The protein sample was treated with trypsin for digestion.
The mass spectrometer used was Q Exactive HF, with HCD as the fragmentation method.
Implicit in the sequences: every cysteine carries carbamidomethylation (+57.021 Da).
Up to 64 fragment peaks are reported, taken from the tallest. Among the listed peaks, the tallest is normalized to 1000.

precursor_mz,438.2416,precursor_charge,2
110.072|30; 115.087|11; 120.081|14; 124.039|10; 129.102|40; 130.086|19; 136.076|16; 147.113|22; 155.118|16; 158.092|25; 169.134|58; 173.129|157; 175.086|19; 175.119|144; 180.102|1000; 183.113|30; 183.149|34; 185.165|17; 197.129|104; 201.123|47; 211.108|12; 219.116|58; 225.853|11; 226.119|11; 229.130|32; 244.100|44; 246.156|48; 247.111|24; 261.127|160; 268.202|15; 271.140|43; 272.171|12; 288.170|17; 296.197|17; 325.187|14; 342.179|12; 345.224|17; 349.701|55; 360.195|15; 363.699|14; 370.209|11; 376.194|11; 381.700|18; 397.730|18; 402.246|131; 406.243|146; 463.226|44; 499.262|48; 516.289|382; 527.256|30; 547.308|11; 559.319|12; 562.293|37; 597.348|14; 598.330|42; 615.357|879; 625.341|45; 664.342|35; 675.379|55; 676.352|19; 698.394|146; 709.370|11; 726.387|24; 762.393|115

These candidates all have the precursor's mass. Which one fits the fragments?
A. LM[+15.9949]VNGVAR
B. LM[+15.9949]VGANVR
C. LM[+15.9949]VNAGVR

A fits best. Matched b and y ions by option: 10 for A, 7 for B and 8 for C.

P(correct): 99%
Peak annotations: 615.357: y6+, 516.289: y5+, 261.127: b2+, 698.394: y7-CH4SO+, 406.243: prec-CH4SO++, 175.119: y1+, 402.246: y4+, 762.393: y7+, 197.129: b2-CH4SO+, 219.116: internal M[+15.9949]V-CO, 349.701: y7-CH4SO++, 246.156: y2+, 499.262: y5-NH3+, 271.140: internal VNG, 598.330: y6-NH3+, 229.130: y2-NH3+, 158.092: y1-NH3+, 247.111: internal M[+15.9949]V, 381.700: y7++, 345.224: y3+, 296.197: b3-CH4SO+, 360.195: b3+, 342.179: internal NGVA, 370.209: internal VNGV